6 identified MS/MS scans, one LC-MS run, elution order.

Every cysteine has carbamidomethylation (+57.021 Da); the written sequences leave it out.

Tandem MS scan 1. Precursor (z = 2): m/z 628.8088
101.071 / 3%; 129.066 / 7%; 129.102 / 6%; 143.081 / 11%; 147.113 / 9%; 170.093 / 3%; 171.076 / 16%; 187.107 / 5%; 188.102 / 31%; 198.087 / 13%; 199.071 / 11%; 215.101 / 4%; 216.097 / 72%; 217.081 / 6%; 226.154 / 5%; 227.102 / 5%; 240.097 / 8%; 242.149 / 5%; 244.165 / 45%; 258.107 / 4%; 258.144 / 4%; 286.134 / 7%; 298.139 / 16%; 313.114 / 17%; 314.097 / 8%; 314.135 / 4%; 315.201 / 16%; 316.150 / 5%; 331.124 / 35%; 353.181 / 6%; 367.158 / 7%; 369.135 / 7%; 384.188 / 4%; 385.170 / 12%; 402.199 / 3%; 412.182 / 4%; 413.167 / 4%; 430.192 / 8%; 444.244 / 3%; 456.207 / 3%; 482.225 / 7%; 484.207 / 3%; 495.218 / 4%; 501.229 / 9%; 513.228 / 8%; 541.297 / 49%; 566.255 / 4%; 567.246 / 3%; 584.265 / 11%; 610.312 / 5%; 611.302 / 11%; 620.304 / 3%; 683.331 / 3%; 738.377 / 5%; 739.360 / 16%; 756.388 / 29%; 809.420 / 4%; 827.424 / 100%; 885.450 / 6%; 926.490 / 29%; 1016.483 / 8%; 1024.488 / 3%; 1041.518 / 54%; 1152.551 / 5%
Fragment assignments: 147.11 y1 +K | 244.17 y2 +P | 315.20 y3 +A | 444.24 y4 +E | 541.30 y5 +P | 756.39 y7 +QS | 827.42 y8 +A | 926.49 y9 +V | 1041.52 y10 +D | 216.10 b2 +NT | 331.12 b3 +D | 430.19 b4 +V | 501.23 b5 +A | 129.10 y1-H2O | 226.15 y2-H2O | 610.31 y6-H2O | 611.30 y6-NH3 | 738.38 y7-H2O | 739.36 y7-NH3 | 809.42 y8-H2O | 1024.49 y10-NH3 | 198.09 b2-H2O | 199.07 b2-NH3 | 313.11 b3-H2O | 314.10 b3-NH3 | 412.18 b4-H2O | 413.17 b4-NH3 | 484.21 b5-NH3 | 188.10 a2 | 402.20 a4 | 187.11 internal-DV-CO | 215.10 internal-DV | 217.08 internal-TD | 227.10 internal-PE | 298.14 internal-PEA | 314.14 internal-SPE | 316.15 internal-TDV | 384.19 internal-AQSP | 385.17 internal-SPEA | 101.07 immonium Q
Rank 1: NTDVAQSPEAPK, almost certain, 99%

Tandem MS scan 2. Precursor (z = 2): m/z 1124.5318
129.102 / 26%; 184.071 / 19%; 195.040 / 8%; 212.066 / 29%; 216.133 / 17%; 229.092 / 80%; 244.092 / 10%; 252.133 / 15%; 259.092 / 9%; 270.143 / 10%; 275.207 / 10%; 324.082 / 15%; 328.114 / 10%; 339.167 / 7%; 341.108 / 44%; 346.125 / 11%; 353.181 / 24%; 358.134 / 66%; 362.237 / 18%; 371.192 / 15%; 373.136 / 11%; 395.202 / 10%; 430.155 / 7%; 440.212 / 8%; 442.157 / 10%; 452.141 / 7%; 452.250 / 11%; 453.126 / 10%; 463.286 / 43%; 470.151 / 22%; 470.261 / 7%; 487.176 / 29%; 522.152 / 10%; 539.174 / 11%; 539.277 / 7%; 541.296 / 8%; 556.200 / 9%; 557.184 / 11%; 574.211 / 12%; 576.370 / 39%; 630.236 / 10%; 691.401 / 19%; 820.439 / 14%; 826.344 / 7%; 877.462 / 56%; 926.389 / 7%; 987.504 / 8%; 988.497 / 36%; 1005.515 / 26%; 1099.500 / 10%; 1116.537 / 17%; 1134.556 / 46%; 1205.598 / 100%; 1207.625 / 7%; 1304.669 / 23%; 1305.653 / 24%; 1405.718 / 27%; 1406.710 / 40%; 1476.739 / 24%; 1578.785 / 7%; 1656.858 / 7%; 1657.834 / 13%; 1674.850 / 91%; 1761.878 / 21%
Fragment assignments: 275.21 y2 +KK | 362.24 y3 +S | 463.29 y4 +T | 576.37 y5 +I | 691.40 y6 +D | 820.44 y7 +E | 877.46 y8 +G | 1005.52 y9 +Q | 1134.56 y10 +E | 1205.60 y11 +A | 1304.67 y12 +V | 1405.72 y13 +T | 1476.74 y14 +A | 1674.85 y16 +PT | 1761.88 y17 +S | 229.09 b2 +NN | 358.13 b3 +E | 487.18 b4 +E | 574.21 b5 +S | 129.10 y1-H2O | 987.50 y9-H2O | 988.50 y9-NH3 | 1116.54 y10-H2O | 1656.86 y16-H2O | 1657.83 y16-NH3 | 212.07 b2-NH3 | 341.11 b3-NH3 | 470.15 b4-NH3 | 556.20 b5-H2O | 557.18 b5-NH3 | 926.39 b9-H2O | 216.13 internal-SK | 244.09 internal-NE | 252.13 internal-PTA-H2O | 259.09 internal-EE | 270.14 internal-PTA | 328.11 internal-EES-H2O | 346.13 internal-EES | 371.19 internal-PTAT | 373.14 internal-NEE | 430.16 internal-QGED | 470.26 internal-PTATV | 541.30 internal-PTATVA | 1406.71 y13 13C
Rank 1: NNEESPTATVAEQGEDITSKK, almost certain, 99%

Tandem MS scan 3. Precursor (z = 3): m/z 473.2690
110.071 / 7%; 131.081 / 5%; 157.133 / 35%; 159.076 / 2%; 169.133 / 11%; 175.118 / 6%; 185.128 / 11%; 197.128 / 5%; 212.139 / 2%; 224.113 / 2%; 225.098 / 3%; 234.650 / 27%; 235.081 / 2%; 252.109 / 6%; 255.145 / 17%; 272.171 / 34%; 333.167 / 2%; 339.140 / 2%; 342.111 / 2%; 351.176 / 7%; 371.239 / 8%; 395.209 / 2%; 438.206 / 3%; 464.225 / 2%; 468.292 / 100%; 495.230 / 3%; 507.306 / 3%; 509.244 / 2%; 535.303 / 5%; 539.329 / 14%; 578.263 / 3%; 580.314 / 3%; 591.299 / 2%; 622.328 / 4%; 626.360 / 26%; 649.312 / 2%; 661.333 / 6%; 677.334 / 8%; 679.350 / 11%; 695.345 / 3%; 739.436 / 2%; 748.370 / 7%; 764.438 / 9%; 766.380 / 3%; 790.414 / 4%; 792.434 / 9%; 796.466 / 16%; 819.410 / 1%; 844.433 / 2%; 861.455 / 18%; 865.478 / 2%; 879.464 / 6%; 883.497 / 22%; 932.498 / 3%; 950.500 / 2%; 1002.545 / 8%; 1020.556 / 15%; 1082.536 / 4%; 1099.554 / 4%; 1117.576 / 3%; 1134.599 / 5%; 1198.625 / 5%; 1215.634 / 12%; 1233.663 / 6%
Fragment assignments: 175.12 y1 +R | 272.17 y2 +P | 371.24 y3 +V | 468.29 y4 +P | 234.65 y4²⁺ | 539.33 y5 +A | 626.36 y6 +S | 796.47 y8 +GL | 883.50 y9 +S | 1020.56 y10 +H | 1134.60 y11 +N | 1233.66 y12 +V | 185.13 b2 +AL | 535.30 b5 +VNH | 622.33 b6 +S | 679.35 b7 +G | 792.43 b8 +L | 879.46 b9 +S | 950.50 b10 +A | 255.15 y2-NH3 | 1002.55 y10-H2O | 1117.58 y11-NH3 | 661.33 b7-H2O | 861.46 b9-H2O | 932.50 b10-H2O | 157.13 a2 | 507.31 a5 | 764.44 a8 | 131.08 internal-SA-CO | 159.08 internal-SA | 169.13 internal-PV-CO | 197.13 internal-PV | 224.11 internal-NH-CO | 225.10 internal-HS | 252.11 internal-NH | 339.14 internal-NHS | 351.18 internal-VNH | 438.21 internal-VNHS | 110.07 immonium H
Rank 1: ALVNHSGLSAPVPR, almost certain, 99%

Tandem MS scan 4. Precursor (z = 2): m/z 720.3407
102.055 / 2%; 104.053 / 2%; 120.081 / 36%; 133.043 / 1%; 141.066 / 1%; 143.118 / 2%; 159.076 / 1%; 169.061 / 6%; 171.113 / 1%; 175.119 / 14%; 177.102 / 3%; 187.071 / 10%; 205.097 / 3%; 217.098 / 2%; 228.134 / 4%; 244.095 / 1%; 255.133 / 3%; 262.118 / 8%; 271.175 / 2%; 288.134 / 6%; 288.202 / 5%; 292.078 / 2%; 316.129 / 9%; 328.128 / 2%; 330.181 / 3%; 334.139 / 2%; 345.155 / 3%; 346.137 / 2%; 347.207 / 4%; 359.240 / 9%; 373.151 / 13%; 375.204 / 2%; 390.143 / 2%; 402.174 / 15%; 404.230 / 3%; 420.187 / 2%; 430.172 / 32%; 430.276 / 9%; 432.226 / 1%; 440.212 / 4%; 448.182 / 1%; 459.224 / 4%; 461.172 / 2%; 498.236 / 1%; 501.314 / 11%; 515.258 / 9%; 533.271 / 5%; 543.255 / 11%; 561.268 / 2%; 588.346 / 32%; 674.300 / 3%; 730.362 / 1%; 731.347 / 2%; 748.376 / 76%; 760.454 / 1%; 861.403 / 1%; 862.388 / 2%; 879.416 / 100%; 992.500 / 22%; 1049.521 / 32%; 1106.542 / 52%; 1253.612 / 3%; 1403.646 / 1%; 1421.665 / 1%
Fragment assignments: 175.12 y1 +R | 288.20 y2 +I | 359.24 y3 +A | 430.28 y4 +A | 501.31 y5 +A | 588.35 y6 +S | 748.38 y7 +C | 879.42 y8 +M | 440.21 y8²⁺ | 992.50 y9 +L | 1049.52 y10 +G | 1106.54 y11 +G | 1253.61 y12 +F | 187.07 b2 +EG | 334.14 b3 +F | 448.18 b5 +GG | 561.27 b6 +L | 271.18 y2-NH3 | 730.36 y7-H2O | 731.35 y7-NH3 | 861.40 y8-H2O | 862.39 y8-NH3 | 169.06 b2-H2O | 316.13 b3-H2O | 373.15 b4-H2O | 430.17 b5-H2O | 543.26 b6-H2O | 674.30 b7-H2O | 102.06 a1 | 159.08 a2 | 420.19 a5 | 533.27 a6 | 143.12 internal-GL-CO | 171.11 internal-GL | 177.10 internal-GF-CO | 205.10 internal-GF | 228.13 internal-GGL | 262.12 internal-GFG | 292.08 internal-MC | 375.20 internal-FGGL | 390.14 internal-CSAA | 104.05 immonium M | 120.08 immonium F | 133.04 immonium C(cam)
Rank 1: EGFGGLMCSAAAIR, almost certain, 99%

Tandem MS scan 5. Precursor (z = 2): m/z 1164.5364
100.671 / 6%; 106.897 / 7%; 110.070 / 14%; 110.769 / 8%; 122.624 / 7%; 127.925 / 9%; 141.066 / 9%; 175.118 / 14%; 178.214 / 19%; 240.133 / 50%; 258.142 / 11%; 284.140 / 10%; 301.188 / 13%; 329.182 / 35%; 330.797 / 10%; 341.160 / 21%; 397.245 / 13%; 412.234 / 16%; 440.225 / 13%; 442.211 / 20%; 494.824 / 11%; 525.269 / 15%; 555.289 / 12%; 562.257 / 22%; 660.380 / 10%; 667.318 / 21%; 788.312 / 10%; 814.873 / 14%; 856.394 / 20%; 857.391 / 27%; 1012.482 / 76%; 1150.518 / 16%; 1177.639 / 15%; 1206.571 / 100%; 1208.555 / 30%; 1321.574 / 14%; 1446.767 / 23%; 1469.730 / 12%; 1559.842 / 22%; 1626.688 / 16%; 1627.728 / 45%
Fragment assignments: 175.12 y1 +R | 562.26 y5 | 856.39 y7 +FF | 1012.48 y9 +GV | 1206.57 y11 +GH | 258.14 b3 +GTV | 329.18 b4 +A | 141.07 b2-H2O | 240.13 b3-H2O | 442.21 b5-H2O | 555.29 b6-H2O | 301.19 a4 | 110.07 immonium H
Rank 1: GTVAMLEGTFDGHGVFFSNGER, highly likely, 90%

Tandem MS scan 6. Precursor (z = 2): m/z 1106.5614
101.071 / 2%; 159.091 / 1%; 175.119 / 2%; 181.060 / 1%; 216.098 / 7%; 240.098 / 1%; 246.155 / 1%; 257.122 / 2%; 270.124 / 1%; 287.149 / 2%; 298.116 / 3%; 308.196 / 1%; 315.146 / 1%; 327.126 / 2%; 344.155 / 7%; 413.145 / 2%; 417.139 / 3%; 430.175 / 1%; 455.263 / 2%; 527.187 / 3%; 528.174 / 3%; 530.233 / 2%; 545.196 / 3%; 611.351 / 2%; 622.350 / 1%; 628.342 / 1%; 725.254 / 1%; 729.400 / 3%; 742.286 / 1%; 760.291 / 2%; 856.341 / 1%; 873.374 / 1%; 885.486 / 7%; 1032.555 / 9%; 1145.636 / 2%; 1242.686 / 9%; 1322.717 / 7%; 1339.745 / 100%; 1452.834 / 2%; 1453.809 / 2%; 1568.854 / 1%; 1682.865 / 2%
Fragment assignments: 175.12 y1 +R | 246.16 y2 +A | 729.40 y6 | 885.49 y8 +GV | 1032.56 y9 +F | 1145.64 y10 +I | 1242.69 y11 +P | 1339.75 y12 +P | 1452.83 y13 +I | 1682.87 y15 +DD | 216.10 b2 +SQ | 344.16 b3 +Q | 530.23 b4 +W | 760.29 b6 +DD | 873.37 b7 +I | 1322.72 y12-NH3 | 327.13 b3-NH3 | 742.29 b6-H2O | 856.34 b7-NH3 | 257.12 internal-QQ | 287.15 internal-QW-CO | 308.20 internal-IPP | 315.15 internal-QW | 417.14 internal-WDD | 455.26 internal-PPIF | 545.20 internal-QWDD | 611.35 internal-PPIFGV | 101.07 immonium Q | 159.09 immonium W
Rank 1: SQQWDDIPPIFGVQQQVAR, almost certain, 99%

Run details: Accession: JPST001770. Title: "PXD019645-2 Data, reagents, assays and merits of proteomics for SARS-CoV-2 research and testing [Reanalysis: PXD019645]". The proteins underwent trypsin digestion. The measurements were made on Orbitrap Fusion Lumos.